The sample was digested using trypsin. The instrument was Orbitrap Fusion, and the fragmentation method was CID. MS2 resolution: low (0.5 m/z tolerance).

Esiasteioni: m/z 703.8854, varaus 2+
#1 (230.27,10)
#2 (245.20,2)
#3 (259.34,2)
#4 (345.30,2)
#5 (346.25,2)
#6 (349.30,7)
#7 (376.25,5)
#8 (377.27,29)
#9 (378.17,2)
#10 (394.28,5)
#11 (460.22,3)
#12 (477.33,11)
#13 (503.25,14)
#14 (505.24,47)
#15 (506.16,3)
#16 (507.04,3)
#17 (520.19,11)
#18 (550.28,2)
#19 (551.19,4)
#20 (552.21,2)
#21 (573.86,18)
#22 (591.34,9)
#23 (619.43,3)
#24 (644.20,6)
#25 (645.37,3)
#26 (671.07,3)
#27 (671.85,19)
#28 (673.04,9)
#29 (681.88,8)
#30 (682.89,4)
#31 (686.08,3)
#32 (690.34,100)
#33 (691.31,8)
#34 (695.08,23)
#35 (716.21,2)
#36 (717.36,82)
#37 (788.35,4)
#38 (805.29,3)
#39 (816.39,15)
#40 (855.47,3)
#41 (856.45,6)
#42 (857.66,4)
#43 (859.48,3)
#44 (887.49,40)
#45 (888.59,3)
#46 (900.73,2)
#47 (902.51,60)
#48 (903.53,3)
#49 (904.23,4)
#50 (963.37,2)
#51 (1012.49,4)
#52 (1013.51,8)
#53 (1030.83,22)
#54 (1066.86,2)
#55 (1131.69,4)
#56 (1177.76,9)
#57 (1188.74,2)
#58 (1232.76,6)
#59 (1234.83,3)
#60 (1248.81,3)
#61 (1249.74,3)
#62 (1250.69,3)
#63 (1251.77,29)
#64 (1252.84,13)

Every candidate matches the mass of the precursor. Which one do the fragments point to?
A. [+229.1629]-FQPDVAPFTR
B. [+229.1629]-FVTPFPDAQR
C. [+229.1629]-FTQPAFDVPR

Chosen: A ([+229.1629]-FQPDVAPFTR). Match counts for b and y ions: 14 for A, 3 for B and 3 for C.

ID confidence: high
Peak assignments: 690.34: y(6), 717.36: b(4), 902.51: y(8), 505.24: b(2), 887.49: b(6), 377.27: b(1), 695.08: parent-H2O(2+), 816.39: b(5), 503.25: y(4)-NH3, 477.33: a(2), 520.19: y(4), 591.34: y(5), 691.31: y(6) M+1, 1013.51: y(9)-NH3, 349.30: a(1), 1232.76: b(9), 1131.69: b(8), 1012.49: y(9)-H2O, 888.59: b(6) M+1, 903.53: y(8) M+1, 859.48: a(6), 506.16: b(2) M+1, 378.17: b(1) M+1